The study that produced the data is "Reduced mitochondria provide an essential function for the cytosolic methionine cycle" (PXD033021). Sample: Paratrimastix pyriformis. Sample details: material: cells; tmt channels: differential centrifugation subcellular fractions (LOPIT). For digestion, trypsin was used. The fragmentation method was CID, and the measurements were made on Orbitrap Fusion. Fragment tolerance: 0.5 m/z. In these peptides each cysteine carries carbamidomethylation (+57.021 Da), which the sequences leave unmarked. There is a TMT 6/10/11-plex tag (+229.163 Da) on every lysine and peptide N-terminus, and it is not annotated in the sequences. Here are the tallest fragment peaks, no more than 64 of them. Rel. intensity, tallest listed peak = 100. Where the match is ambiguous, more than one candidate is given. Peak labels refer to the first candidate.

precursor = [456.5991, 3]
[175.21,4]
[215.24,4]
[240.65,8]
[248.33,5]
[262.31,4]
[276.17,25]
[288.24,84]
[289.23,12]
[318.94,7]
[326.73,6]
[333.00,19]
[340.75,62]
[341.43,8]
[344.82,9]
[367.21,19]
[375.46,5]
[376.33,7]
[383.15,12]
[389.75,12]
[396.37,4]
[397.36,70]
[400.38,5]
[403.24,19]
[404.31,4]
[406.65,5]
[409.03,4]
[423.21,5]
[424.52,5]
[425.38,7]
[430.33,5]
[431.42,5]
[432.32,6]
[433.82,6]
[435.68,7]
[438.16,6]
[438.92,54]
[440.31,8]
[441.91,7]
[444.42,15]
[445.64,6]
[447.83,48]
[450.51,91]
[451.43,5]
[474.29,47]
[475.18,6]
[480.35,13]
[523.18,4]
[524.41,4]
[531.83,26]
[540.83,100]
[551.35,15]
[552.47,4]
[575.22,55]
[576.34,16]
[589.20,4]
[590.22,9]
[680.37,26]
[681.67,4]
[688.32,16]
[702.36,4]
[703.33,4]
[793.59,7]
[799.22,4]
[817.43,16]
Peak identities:
175.21: y1
240.65: b2(2+)
276.17: b3(2+)
288.24: y2
340.75: b4(2+)
344.82: y6(2+)
367.21: b1
397.36: b5(2+)
403.24: y3
404.31: y3 iso1
438.92: b6-18(2+)
447.83: b6(2+)
450.51: parent-18(3+)
474.29: y4
475.18: y4 iso1
480.35: b2
531.83: b8-18(2+)
540.83: b8(2+)
551.35: b3
552.47: b3 iso1
575.22: y5
576.34: y5 iso1
680.37: b4
688.32: y6
793.59: b5
817.43: y7
Candidate: HLAELTADLR (confidence 0.99)
Modified residues: only the fixed ones; Calculated mass: 1366.7772 Da; Intensity explained: 77%; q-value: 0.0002; Protein: Uncharacterized protein (PAPYR_8693, A0ABQ8UH72); Position in protein: 357-366; Species: Paratrimastix pyriformis; Order not shown by the fragments: none